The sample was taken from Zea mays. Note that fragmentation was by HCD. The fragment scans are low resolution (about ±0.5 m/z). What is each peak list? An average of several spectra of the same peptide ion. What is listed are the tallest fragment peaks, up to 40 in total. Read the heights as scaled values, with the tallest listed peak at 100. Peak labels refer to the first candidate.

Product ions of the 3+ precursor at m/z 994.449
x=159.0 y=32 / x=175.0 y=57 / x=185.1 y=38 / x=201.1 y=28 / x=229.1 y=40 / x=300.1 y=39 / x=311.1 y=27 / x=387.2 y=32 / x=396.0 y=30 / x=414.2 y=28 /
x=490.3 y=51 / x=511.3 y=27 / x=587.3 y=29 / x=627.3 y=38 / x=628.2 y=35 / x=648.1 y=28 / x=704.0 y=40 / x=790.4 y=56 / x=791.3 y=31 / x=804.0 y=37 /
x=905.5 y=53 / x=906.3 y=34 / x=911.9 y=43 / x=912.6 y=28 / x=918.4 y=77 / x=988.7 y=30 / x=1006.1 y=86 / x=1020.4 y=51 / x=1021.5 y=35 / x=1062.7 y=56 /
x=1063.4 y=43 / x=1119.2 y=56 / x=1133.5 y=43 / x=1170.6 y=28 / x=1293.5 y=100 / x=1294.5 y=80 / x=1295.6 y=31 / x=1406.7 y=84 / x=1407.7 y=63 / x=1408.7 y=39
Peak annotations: y_1 at 175.0, y_4 at 490.3, y_5 at 627.3, y_6 at 790.4, y_7 at 905.5, y_8 at 1020.4, y_9 at 1133.5, y_10 at 1293.5, y_11 at 1406.7, y_11^2 at 704.0, y_13^2 at 804.0, y_17^2 at 1006.1, y_18^2 at 1062.7, y_19^2 at 1119.2, y_24^3 at 918.4, b_12^2 at 587.3, a_5 at 414.2, y_24-NH3^3 or y_24-H2O^3 at 912.6, prec-H2O^3 at 988.7, y_6 M+1 at 791.3, y_7 M+1 at 906.3, y_8 M+1 at 1021.5, y_10 M+1 at 1294.5, y_11 M+1 at 1407.7
Ranking:
#1 GGN[Deamidated]PDSN[Deamidated]TLISDTTTVIC[Carbamidomethyl]LDDYHSLDR, 0.99
Modifications: deamidation on N3, deamidation on N7 and carbamidomethylation on C18
Calculated mass: 2980.3244 Da
Explained intensity: 70%
Bonds covered: 15 of 26
Residues the ladder does not order: G1-N3, P4-T8, S11-D12, T15-V16, S24-D26